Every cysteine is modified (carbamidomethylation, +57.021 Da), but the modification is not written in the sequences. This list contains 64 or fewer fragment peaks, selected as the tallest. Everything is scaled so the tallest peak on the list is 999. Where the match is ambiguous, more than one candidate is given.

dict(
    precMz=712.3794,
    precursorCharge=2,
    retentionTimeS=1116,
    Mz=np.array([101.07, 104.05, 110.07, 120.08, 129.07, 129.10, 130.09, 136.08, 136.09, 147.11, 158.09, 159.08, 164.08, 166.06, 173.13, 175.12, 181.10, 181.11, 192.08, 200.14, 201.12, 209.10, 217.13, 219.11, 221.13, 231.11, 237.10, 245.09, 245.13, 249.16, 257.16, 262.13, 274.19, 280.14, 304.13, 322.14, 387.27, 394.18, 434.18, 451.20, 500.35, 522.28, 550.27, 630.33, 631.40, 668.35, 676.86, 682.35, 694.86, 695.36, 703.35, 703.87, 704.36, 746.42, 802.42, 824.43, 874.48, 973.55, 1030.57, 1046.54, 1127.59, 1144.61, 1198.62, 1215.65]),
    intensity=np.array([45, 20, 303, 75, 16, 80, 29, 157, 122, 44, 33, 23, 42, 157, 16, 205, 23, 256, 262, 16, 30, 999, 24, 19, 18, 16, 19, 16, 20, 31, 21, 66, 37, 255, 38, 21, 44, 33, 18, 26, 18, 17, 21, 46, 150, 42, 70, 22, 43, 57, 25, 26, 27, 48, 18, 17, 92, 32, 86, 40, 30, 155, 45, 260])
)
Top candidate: AHANGVQDMILVR (confident)
Mods: none | Calculated mass: 1422.7402 Da | Error: +2.9 ppm | Matched intensity: 68% | Bond coverage: 12 of 12 | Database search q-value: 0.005 | Residues the ladder does not order: none
Fragment ions: 101.07 -> immonium Q; 104.05 -> immonium M; 110.07 -> immonium H; 158.09 -> y1-17; 175.12 -> y1; 181.11 -> a2; 209.10 -> b2; 257.16 -> y2-17; 262.13 -> b3-18; 274.19 -> y2; 280.14 -> b3; 387.27 -> y3; 394.18 -> b4; 434.18 -> b5-17; 451.20 -> b5; 500.35 -> y4; 522.28 -> a6; 550.27 -> b6; 631.40 -> y5; 668.35 -> y12-17(2+); 676.86 -> y12(2+); 703.87 -> precursor-17(2+); 746.42 -> y6; 874.48 -> y7; 973.55 -> y8; 1030.57 -> y9; 1127.59 -> y10-17; 1144.61 -> y10; 1198.62 -> y11-17; 1215.65 -> y11

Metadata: enzyme=trypsin. Acquisition details: instrument Q Exactive, fragmentation HCD.